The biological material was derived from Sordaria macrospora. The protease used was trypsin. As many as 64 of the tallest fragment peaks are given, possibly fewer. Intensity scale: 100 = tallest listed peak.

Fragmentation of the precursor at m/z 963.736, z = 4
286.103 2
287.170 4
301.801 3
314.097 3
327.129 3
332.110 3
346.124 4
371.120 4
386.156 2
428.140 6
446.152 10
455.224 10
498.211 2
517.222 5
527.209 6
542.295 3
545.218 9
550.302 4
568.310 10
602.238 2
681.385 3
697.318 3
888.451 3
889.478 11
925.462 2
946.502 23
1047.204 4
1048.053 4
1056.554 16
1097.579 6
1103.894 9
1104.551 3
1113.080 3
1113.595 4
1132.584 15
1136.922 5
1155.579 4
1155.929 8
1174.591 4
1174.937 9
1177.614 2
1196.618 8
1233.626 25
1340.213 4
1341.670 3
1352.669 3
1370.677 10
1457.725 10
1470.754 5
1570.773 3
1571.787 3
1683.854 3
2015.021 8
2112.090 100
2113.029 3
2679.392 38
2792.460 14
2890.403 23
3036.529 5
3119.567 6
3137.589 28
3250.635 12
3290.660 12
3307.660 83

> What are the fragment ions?
314.10 -> b3-H2O, 327.13 -> internal PND, 332.11 -> b3, 346.12 -> internal TED, 371.12 -> b4-H2O, 428.14 -> b5-H2O, 446.15 -> b5, 455.22 -> internal PNDK, 517.22 -> a6, 527.21 -> b6-H2O, 542.30 -> internal PPYAI, 545.22 -> b6, 568.31 -> internal PNDKI, 602.24 -> b7, 697.32 -> b8-H2O, 889.48 -> y7, 946.50 -> y8, 1048.05 -> y18-NH3^2+, 1056.55 -> y18^2+, 1113.08 -> y19^2+, 1132.58 -> y9, 1233.63 -> y10, 1340.21 -> y23^2+, 1352.67 -> y11-H2O, 1370.68 -> y11, 1457.73 -> y12, 1570.77 -> y13, 1571.79 -> y13 isotope, 1683.85 -> y14, 2015.02 -> y17, 2112.09 -> y18, 2679.39 -> y23, 2792.46 -> y24, 3036.53 -> y26, 3119.57 -> y27-H2O, 3137.59 -> y27, 3250.64 -> y28, 3290.66 -> y29-NH3, 3307.66 -> y29

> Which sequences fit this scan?
1) DDTGGVGLTEDLPNDKIPPYAILSHTWGPEEVLFR, probability 99%

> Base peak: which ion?
The signal at m/z 2112.090 is annotated y18: the last 18 residues (PPYAILSHTWGPEEVLFR), charge 1+.

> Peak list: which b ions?
b3, b5, b6 and b7.